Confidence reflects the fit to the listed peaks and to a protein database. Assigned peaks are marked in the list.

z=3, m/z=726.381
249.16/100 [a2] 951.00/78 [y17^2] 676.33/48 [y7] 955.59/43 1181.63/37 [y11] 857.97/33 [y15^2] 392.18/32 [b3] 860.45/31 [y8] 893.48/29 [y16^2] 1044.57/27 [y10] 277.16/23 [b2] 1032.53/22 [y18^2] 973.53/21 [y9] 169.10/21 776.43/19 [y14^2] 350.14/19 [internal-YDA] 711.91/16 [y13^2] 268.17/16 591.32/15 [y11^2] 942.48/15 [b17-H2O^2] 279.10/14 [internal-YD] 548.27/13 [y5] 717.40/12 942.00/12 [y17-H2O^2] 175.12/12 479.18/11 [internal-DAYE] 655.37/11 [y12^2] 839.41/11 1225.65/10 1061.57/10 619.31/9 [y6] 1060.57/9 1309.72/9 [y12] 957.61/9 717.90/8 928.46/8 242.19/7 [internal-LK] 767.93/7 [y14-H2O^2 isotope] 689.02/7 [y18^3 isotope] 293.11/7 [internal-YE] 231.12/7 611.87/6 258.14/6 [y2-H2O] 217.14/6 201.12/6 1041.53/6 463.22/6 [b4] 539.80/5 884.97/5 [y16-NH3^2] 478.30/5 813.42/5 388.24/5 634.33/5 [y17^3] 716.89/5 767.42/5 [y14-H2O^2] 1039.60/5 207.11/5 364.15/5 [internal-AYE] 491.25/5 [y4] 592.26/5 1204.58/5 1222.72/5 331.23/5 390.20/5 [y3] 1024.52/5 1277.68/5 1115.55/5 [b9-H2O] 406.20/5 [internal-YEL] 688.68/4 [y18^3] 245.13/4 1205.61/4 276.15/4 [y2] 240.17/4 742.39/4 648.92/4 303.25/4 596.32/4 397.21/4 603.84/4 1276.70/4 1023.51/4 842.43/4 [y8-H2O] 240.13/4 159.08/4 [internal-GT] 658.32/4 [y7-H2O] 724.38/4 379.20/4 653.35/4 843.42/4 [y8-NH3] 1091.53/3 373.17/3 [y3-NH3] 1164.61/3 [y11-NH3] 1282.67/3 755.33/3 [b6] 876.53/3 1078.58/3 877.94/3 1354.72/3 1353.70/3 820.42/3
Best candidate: LYDAYELKHALK(prop)GAGTNEK - 90%
Formula: C98H153N25O31 | Matched intensity: 69% | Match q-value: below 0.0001 | Protein match: Annexin A5 (ANXA5, P08758) | Residues: 90-108 | Species: Homo sapiens

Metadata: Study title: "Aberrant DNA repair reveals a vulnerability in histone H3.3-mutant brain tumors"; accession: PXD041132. The biological material was derived from Homo sapiens. Total extracts run on SDS-PAGE; histone and SNAP-H3.3 bands excised, propionylated, trypsin digested, C8 StageTip cleaned; C18 nanoLC 50-min gradient, Q Exactive HF DDA top10. Recorded for this sample: strain: U2OS; material: cells (histone gel bands from total extract). Digestion: trypsin. Measured on Q Exactive HF (HCD).